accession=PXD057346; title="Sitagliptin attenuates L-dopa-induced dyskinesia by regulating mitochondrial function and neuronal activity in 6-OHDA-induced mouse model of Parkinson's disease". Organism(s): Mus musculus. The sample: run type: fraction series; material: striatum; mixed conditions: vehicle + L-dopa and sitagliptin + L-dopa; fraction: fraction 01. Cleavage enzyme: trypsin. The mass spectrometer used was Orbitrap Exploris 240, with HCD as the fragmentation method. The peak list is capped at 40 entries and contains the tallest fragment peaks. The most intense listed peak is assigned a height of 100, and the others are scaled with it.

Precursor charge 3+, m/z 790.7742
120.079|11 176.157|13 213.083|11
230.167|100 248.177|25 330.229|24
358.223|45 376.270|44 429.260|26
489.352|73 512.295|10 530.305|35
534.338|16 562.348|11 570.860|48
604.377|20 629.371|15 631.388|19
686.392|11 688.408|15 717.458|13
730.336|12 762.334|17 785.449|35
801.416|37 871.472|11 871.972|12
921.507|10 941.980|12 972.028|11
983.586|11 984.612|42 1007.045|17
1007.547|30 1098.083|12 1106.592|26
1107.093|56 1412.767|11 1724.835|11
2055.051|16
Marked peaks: 376.270 = y1, 489.352 = y2, 604.377 = y3, 717.458 = y4, 984.612 = y7, 570.860 = y8^2+, 785.449 = y12^2+, 871.472 = y14^2+, 1007.045 = y17^2+, 358.223 = b1, 429.260 = b2, 530.305 = b3, 629.371 = b4, 686.392 = b5, 801.416 = b6, 562.348 = y8-NH3^2+, 512.295 = b3-H2O, 330.229 = a1, 230.167 = intact tag, 871.972 = y14^2+ isotope, 1007.547 = y17^2+ isotope
Putative peptide: (+229.16)-QATVGDVNTDRPGLLDLK(+229.16), secure
Modified residues: a TMT 6/10/11-plex tag on the N-terminus and a TMT 6/10/11-plex tag on K18 | Theoretical neutral mass: 2369.3320 Da | Mass error: -13.2 ppm | Backbone bonds with an ion: 12 of 17 | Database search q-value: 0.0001 | From protein: Acyl-CoA-binding protein (Dbi, P31786) | Position in protein: 34-51 | Protein's organism: Mus musculus | Order not shown by the fragments: V7-D10, P12-L14